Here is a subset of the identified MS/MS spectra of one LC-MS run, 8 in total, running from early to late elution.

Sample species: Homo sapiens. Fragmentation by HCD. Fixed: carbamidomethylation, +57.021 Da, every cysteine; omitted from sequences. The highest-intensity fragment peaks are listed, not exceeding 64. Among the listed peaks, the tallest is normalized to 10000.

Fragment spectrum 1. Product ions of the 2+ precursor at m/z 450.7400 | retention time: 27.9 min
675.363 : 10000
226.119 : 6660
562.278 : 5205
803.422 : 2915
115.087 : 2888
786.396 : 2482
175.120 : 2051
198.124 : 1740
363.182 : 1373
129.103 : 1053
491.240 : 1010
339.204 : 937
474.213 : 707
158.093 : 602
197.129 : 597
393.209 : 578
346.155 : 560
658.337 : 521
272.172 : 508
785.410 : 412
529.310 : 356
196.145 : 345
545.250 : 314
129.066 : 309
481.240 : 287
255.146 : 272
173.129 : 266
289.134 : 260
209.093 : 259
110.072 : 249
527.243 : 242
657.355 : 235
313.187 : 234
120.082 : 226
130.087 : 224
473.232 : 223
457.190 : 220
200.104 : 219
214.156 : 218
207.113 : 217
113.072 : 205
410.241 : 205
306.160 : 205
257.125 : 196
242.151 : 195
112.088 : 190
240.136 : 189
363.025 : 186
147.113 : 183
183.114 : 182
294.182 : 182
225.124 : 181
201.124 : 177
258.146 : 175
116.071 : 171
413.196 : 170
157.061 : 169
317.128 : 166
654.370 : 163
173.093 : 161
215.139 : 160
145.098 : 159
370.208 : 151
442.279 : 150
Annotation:
175.120  y1
306.160  y2
363.182  y3
491.240  y4
562.278  y5
675.363  y6
803.422  y7
226.119  b2
339.204  b3
410.241  b4
158.093  y1-NH3
289.134  y2-NH3
346.155  y3-NH3
473.232  y4-H2O
474.213  y4-NH3
545.250  y5-NH3
658.337  y6-NH3
786.396  y7-NH3
209.093  b2-NH3
198.124  a2
200.104  int AQ
214.156  int QL-CO
242.151  int QL
257.125  int AQG
313.187  int QLA
317.128  int QGM
370.208  int LAQG
112.088  Imm-R-NH3
Sequences that fit:
* PQLAQGMR	0.99
PTMs: none | Precursor mass error: +0.8 ppm | Share of listed intensity explained: 76% | Bonds covered: 7 of 7 | Order not shown by the fragments: none

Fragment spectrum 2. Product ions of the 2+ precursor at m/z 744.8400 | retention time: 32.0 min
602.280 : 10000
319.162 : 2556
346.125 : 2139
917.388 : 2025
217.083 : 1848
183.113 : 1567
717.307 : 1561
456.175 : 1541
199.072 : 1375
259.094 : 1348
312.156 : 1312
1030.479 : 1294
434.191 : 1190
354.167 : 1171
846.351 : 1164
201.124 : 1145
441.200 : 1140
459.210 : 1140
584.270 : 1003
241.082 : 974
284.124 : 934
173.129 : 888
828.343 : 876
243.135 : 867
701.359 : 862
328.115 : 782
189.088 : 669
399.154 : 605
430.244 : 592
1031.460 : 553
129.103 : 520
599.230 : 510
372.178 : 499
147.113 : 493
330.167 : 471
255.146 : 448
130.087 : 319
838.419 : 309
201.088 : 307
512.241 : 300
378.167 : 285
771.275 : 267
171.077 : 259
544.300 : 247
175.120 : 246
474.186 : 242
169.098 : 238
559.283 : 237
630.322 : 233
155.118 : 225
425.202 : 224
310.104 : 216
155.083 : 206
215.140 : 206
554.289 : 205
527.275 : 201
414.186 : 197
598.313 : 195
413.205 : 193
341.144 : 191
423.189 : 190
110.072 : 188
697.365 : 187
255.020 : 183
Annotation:
147.113  y1
319.162  y3
434.191  y4
602.280  y6
717.307  y7
846.351  y8
917.388  y9
1030.479  y10
201.124  b2
330.167  b3
459.210  b4
129.103  y1-H2O
130.087  y1-NH3
584.270  y6-H2O
828.343  y8-H2O
183.113  b2-H2O
312.156  b3-H2O
441.200  b4-H2O
554.289  b5-H2O
173.129  a2
169.098  int PA
189.088  int SE-CO
199.072  int SE-H2O
201.088  int AE
215.140  int EL-CO
217.083  int SE
241.082  int EE-H2O
243.135  int EL
259.094  int EE
284.124  int DPA
328.115  int SEE-H2O
341.144  int PADG
346.125  int SEE
354.167  int EEL-H2O
372.178  int EEL
399.154  int DPAD
456.175  int PADGD
Sequences that fit:
* LSEELAEDPADGDK	0.99
PTMs: none | Precursor mass error: +1.8 ppm | Share of listed intensity explained: 85% | Bonds covered: 10 of 13 | Order not shown by the fragments: L1-S2, P9-A10, G12-D13

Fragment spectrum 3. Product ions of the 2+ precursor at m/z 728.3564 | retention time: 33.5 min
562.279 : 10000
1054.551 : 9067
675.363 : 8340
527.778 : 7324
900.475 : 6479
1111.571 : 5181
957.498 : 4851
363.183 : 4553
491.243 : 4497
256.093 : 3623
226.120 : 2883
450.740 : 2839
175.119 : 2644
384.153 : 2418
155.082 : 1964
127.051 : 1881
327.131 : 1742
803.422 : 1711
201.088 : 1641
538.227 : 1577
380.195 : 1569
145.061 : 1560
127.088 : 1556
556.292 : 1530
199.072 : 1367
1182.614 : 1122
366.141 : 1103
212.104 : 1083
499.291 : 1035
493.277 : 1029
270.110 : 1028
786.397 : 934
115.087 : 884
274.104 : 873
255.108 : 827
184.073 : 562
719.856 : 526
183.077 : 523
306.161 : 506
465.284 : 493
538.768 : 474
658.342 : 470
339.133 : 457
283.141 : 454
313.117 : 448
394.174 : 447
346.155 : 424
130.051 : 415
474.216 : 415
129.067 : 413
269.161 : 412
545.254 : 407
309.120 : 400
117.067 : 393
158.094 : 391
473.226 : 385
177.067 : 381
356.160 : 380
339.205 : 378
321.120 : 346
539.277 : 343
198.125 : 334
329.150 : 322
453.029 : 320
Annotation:
175.119  y1
306.161  y2
363.183  y3
491.243  y4
562.279  y5
675.363  y6
803.422  y7
900.475  y8
450.740  y8 2+
957.498  y9
1054.551  y10
527.778  y10 2+
1111.571  y11
556.292  y11 2+
1182.614  y12
145.061  b2
274.104  b3
158.094  y1-NH3
346.155  y3-NH3
474.216  y4-NH3
545.254  y5-NH3
658.342  y6-NH3
786.397  y7-NH3
127.051  b2-H2O
256.093  b3-H2O
327.131  b4-H2O
384.153  b5-H2O
538.227  b7-H2O
117.067  a2
127.088  int GP-CO
129.067  int AG
155.082  int GP
198.125  int PQ-CO
201.088  int Q[Deamidated]A
212.104  int GPG
226.120  int PQ
283.141  int GPQ
339.205  int PQL
380.195  int PGPQ
493.277  int PGPQL
Sequences that fit:
* GSQ[Deamidated]AGPGPQLAQGMR	0.99
PTMs: deamidation on Q3 | Precursor mass error: +3.2 ppm | Share of listed intensity explained: 88% | Bonds covered: 13 of 14 | Order not shown by the fragments: G1-S2

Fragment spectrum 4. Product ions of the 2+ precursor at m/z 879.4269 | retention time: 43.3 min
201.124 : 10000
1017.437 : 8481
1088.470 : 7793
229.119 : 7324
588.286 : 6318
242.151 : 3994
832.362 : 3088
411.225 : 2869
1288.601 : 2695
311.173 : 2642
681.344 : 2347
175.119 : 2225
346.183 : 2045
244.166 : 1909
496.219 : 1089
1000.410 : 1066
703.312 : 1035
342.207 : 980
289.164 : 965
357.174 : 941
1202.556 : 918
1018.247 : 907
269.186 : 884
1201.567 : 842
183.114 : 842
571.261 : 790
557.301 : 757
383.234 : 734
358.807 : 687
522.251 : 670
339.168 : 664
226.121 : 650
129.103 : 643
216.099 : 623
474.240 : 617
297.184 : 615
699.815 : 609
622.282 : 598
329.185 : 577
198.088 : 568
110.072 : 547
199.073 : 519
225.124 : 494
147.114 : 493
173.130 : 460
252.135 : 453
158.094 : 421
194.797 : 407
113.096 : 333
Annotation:
175.119  y1
289.164  y2
346.183  y3
474.240  y4
588.286  y5
703.312  y6
832.362  y7
1017.437  y9
1088.470  y10
1201.567  y11
1288.601  y12
229.119  b2
342.207  b3
557.301  b5
158.094  y1-NH3
571.261  y5-NH3
1000.410  y9-NH3
699.815  y13-H2O 2+
201.124  a2
198.088  int QS-H2O
216.099  int QS
242.151  int LQ
311.173  int LQS-H2O
329.185  int LQS
Sequences that fit:
* DILQSLAGQEDNQGNR	0.99
PTMs: none | Precursor mass error: +3.0 ppm | Share of listed intensity explained: 75% | Bonds covered: 13 of 15 | Order not shown by the fragments: D1-I2, G8-Q9

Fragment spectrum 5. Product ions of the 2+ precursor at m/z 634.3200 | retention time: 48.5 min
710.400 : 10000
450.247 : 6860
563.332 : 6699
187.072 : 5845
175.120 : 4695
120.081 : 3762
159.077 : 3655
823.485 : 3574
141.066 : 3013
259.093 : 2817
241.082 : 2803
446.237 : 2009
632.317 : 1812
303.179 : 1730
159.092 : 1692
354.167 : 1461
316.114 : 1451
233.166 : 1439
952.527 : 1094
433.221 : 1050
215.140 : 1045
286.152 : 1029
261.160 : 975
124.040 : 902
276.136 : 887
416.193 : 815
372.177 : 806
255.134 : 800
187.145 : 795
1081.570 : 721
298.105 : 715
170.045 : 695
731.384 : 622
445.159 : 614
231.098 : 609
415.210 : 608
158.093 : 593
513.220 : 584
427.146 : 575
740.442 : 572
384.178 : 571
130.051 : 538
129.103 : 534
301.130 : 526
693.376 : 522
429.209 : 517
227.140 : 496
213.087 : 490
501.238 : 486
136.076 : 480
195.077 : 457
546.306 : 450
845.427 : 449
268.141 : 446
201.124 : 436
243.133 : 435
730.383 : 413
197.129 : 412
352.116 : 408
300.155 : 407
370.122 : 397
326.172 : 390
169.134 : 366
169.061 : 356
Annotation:
175.120  y1
303.179  y2
450.247  y3
563.332  y4
710.400  y5
823.485  y6
952.527  y7
1081.570  y8
187.072  b2
316.114  b3
445.159  b4
158.093  y1-NH3
286.152  y2-NH3
433.221  y3-NH3
546.306  y4-NH3
693.376  y5-NH3
169.061  b2-H2O
298.105  b3-H2O
427.146  b4-H2O
159.077  a2
215.140  int EL-CO
231.098  int EE-CO
233.166  int LF-CO
241.082  int EE-H2O
243.133  int EL
259.093  int EE
261.160  int LF
276.136  int FQ
354.167  int EEL-H2O
372.177  int EEL
120.081  Imm-F
Sequences that fit:
* GEEELFIFQR	0.99
PTMs: none | Precursor mass error: +0.8 ppm | Share of listed intensity explained: 74% | Bonds covered: 8 of 9 | Order not shown by the fragments: G1-E2

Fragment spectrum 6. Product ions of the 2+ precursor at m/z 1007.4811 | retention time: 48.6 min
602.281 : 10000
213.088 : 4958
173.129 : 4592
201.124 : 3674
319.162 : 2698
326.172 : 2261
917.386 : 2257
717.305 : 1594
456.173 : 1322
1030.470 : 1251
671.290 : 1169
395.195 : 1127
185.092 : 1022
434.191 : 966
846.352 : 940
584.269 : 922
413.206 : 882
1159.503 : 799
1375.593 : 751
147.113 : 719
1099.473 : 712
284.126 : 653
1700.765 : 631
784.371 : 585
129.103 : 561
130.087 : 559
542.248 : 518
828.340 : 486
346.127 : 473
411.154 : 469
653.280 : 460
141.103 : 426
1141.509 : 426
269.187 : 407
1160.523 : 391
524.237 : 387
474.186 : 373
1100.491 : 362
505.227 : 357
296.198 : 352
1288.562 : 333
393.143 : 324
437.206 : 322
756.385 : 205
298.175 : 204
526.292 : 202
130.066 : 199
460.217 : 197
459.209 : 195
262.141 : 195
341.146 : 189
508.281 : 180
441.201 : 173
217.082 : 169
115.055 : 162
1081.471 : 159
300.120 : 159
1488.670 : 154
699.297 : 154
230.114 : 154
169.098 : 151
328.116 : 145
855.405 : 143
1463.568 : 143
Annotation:
147.113  y1
262.141  y2
319.162  y3
434.191  y4
505.227  y5
602.281  y6
717.305  y7
846.352  y8
917.386  y9
1030.470  y10
1159.503  y11
1288.562  y12
1375.593  y13
1488.670  y14
1700.765  y16
201.124  b2
526.292  b5
129.103  y1-H2O
130.087  y1-NH3
584.269  y6-H2O
699.297  y7-H2O
828.340  y8-H2O
1141.509  y11-H2O
296.198  b3-H2O
508.281  b5-H2O
173.129  a2
141.103  int PA-CO
169.098  int PA
185.092  int PD-CO
213.088  int PD
217.082  int SE
284.126  int DPA
326.172  int IPD
328.116  int SEE-H2O
341.146  int PADG
346.127  int SEE
413.206  int PDLS
456.173  int PADGD
459.209  int LSEE
542.248  int PDLSE
671.290  int PDLSEE
Sequences that fit:
* SLIPDLSEELAEDPADGDK	0.99
PTMs: none | Precursor mass error: +2.5 ppm | Share of listed intensity explained: 87% | Bonds covered: 16 of 18 | Order not shown by the fragments: S1-L2, P4-D5

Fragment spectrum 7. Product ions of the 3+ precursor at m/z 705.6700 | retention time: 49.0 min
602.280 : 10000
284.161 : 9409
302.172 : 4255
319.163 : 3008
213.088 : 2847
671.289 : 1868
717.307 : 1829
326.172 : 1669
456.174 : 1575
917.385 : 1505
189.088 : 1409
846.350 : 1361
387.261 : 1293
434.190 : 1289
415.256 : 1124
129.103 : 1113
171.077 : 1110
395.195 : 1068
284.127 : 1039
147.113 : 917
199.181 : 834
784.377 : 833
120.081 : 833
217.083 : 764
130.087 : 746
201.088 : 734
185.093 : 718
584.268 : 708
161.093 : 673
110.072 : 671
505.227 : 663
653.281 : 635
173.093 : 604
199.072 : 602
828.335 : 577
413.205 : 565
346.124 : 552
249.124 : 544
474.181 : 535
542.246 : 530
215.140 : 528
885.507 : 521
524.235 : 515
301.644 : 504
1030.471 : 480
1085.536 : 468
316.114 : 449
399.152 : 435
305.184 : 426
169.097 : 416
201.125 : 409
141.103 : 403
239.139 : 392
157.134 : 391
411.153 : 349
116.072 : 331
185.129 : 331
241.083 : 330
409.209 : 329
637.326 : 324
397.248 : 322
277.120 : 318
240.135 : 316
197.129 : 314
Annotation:
147.113  y1
319.163  y3
434.190  y4
505.227  y5
602.280  y6
301.644  y6 2+
717.307  y7
846.350  y8
917.385  y9
1030.471  y10
189.088  b2
302.172  b3
415.256  b4
1085.536  b10
129.103  y1-H2O
130.087  y1-NH3
584.268  y6-H2O
828.335  y8-H2O
171.077  b2-H2O
284.161  b3-H2O
397.248  b4-H2O
161.093  a2
387.261  a4
141.103  int PA-CO
157.134  int LA-CO
169.097  int PA
173.093  int AE-CO
185.093  int PD-CO
185.129  int LA
199.072  int SE-H2O
201.088  int AE
201.125  int SL
213.088  int PD
217.083  int SE
284.127  int DPA
316.114  int AED
326.172  int IPD
346.124  int SEE
399.152  int DPAD
413.205  int PDLS
456.174  int PADGD
542.246  int PDLSE
671.289  int PDLSEE
Sequences that fit:
* TSLIPDLSEELAEDPADGDK	0.99
PTMs: none | Precursor mass error: -1.0 ppm | Share of listed intensity explained: 85% | Bonds covered: 12 of 19 | Order not shown by the fragments: T1-S2, P5-E10, G18-D19

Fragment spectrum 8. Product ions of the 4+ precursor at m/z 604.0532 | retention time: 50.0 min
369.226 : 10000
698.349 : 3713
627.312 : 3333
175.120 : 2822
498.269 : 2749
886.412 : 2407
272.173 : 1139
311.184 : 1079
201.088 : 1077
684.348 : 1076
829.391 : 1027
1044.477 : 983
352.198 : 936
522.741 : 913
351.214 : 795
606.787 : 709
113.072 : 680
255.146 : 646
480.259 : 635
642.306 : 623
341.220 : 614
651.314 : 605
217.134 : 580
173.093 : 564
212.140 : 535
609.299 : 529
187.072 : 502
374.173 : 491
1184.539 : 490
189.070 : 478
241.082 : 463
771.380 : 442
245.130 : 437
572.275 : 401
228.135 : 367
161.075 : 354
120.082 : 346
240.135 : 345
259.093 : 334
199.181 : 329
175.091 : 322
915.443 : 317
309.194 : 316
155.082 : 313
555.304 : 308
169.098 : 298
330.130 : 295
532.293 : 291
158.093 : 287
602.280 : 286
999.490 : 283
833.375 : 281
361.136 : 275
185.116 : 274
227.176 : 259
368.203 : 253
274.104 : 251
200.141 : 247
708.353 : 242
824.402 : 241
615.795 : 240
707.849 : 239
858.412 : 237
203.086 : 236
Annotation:
175.120  y1
272.173  y2
369.226  y3
185.116  y3 2+
498.269  y4
627.312  y5
698.349  y6
829.391  y7
886.412  y8
999.490  y9
155.082  b2
311.184  b3
555.304  b5
684.348  b6
771.380  b7
858.412  b8
915.443  b9
1044.477  b10
522.741  b10 2+
572.275  b11 2+
615.795  b12 2+
651.314  b13 2+
707.849  b14 2+
158.093  y1-NH3
255.146  y2-NH3
351.214  y3-H2O
352.198  y3-NH3
480.259  y4-H2O
609.299  y5-H2O
606.787  b12-H2O 2+
642.306  b13-H2O 2+
161.075  int GM-CO
173.093  int AE-CO
175.091  int MA-CO
187.072  int GE
189.070  int GM
199.181  int LL-CO
201.088  int AE
203.086  int MA
217.134  int PF-CO
227.176  int LL
241.082  int EE-H2O
245.130  int PF
259.093  int EE
274.104  int SGE
330.130  int AEE
361.136  int ESSG
374.173  int PFE
120.082  Imm-F
708.353  b14 2+ isotope
Sequences that fit:
* PGRPFESSGEVSALLGMAEEPPR	0.99
PTMs: none | Precursor mass error: +3.9 ppm | Share of listed intensity explained: 90% | Bonds covered: 20 of 22 | Order not shown by the fragments: P1-G2, P4-F5